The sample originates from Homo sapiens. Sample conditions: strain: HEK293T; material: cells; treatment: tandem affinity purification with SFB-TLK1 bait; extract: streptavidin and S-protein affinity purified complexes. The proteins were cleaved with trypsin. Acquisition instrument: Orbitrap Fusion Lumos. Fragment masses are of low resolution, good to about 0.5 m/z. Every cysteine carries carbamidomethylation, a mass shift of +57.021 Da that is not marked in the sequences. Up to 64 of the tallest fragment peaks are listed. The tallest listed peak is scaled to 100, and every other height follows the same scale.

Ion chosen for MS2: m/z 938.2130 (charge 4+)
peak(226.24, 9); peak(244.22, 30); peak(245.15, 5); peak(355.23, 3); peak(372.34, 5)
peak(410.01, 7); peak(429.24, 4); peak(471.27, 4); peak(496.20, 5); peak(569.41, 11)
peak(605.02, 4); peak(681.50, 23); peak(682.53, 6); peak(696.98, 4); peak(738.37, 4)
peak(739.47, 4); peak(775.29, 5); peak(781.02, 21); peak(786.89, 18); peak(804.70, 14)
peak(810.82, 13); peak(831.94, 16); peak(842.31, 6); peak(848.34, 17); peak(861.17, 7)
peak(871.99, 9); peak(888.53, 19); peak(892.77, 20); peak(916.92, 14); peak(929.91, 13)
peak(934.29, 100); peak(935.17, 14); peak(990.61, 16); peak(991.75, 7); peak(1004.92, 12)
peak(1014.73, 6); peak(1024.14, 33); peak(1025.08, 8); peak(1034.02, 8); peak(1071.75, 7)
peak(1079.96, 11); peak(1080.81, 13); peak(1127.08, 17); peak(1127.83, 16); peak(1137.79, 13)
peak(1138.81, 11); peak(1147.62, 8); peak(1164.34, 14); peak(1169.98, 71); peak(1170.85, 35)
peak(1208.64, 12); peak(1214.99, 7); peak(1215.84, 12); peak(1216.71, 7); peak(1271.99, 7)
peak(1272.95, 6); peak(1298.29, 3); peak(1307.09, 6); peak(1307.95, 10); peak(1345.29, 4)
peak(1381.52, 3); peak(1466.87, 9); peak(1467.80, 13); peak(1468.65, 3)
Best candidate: SPQNSHSHSTPSSSVRPN[+0.9840]SPSPTALAFGDHPIVQPK [20%] / SPQN[+0.9840]SHSHSTPSSSVRPNSPSPTALAFGDHPIVQPK [20%] / something else [60%]
What each peak is for the leading candidate:
m/z 1169.98: b34(3+)
m/z 1024.14: b30(3+)
m/z 244.22: y2
m/z 681.50: y6
m/z 1127.08: b33(3+)
m/z 848.34: b25(3+)
m/z 990.61: y9
m/z 1080.81: b21(2+)
m/z 810.82: b24(3+)
m/z 1137.79: y10
m/z 1208.64: y11 or y23(2+)
m/z 1004.92: y29(3+)
m/z 1138.81: y10 13C
m/z 569.41: y10(2+)
m/z 871.99: b26(3+)
m/z 1466.87: b29(2+)
m/z 226.24: y2-H2O
m/z 410.01: y7(2+)
m/z 991.75: y9 13C
m/z 1307.09: b26(2+)
m/z 682.53: y6 13C
m/z 372.34: y3
m/z 696.98: y13(2+)
m/z 738.37: b7
m/z 605.02: y11(2+)
m/z 471.27: y4
m/z 355.23: y3-NH3
m/z 1298.29: b26-H2O(2+)